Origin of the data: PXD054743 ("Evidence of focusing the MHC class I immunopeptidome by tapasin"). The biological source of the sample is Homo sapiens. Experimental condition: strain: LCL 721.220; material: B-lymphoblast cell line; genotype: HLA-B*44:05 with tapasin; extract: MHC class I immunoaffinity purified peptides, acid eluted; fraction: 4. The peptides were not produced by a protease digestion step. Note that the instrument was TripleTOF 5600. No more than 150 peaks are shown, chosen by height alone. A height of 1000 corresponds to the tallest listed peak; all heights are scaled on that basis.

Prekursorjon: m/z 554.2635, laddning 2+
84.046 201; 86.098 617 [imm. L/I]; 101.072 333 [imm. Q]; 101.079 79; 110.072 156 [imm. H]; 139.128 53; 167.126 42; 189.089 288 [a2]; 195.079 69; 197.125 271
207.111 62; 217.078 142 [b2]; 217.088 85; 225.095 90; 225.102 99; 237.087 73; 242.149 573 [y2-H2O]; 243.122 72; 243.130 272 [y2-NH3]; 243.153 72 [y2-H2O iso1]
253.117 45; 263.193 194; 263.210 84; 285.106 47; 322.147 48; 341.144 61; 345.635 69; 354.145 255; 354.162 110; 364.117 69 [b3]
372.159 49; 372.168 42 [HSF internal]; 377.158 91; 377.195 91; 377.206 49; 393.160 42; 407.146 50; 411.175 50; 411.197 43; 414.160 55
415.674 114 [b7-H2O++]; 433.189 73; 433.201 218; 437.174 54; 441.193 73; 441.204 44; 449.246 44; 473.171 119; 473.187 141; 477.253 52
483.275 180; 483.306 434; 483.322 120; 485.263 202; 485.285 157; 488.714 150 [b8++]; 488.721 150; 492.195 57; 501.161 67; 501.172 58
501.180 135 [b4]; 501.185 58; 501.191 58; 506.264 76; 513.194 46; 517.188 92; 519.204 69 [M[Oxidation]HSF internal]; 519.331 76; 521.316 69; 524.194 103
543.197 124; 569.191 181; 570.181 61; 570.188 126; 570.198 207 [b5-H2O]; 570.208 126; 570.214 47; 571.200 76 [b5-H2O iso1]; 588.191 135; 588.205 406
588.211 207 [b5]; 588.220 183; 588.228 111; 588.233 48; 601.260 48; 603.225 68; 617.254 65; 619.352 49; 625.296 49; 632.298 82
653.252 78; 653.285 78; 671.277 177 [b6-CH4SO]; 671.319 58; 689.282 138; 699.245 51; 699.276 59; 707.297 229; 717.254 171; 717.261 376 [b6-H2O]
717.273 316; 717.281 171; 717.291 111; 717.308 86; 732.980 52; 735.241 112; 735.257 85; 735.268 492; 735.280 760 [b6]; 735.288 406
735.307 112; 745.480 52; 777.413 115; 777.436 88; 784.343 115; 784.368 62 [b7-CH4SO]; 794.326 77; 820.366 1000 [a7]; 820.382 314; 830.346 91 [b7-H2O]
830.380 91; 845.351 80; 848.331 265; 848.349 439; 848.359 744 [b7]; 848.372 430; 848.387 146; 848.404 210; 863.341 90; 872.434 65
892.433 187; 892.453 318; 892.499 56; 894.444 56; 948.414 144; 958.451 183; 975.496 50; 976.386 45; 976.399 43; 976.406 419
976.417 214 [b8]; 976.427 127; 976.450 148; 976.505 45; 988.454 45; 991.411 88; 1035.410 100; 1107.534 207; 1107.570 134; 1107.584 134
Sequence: SEM[Oxidation]HSFIQI, probability 99%
Calculated monoisotopic mass: 1106.5066 Da; Share of listed intensity explained: 31%; Measured neutral mass: 1106.512 Da